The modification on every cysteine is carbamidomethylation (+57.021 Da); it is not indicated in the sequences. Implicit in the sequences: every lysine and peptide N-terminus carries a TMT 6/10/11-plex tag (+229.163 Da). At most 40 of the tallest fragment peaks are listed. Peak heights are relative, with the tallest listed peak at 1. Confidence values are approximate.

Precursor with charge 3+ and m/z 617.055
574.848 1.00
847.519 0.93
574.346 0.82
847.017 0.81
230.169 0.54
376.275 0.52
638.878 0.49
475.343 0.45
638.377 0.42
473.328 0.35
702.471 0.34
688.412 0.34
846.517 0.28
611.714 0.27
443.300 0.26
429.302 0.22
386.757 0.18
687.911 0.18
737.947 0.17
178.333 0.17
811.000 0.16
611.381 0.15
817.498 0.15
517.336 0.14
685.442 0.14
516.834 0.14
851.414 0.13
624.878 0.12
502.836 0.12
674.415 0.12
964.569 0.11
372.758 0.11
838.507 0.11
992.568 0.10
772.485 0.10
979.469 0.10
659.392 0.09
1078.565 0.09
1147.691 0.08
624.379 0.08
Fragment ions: b6++ isotope 574.848, b6++ 574.346, intact tag 230.169, y1+ 376.275, b7++ isotope 638.878, y2+ 475.343, b7++ 638.377, y4+ 702.471, precursor-NH3+++ isotope 611.714, b4++ 443.300, b3++ 386.757, b8++ 687.911, precursor-NH3+++ 611.381, y5+ 817.498, b5++ isotope 517.336, y4-NH3+ 685.442, b5++ 516.834, y6+ 964.569, b6+ 1147.691
Assignment: GKQLFDQVVK, probability 99%
Mods: only the fixed ones
Matched intensity: 58%
Cleavages seen: 7 of 9
Observed mass: 1848.143 Da
Peptide ends: one end was not made by the enzyme

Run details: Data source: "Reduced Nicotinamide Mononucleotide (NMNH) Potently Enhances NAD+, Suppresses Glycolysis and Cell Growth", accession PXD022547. The analysed material came from Homo sapiens. Conditions of this sample: material: cultured cells. Digested with trypsin. Instrument: Orbitrap Fusion Lumos; fragmentation: HCD.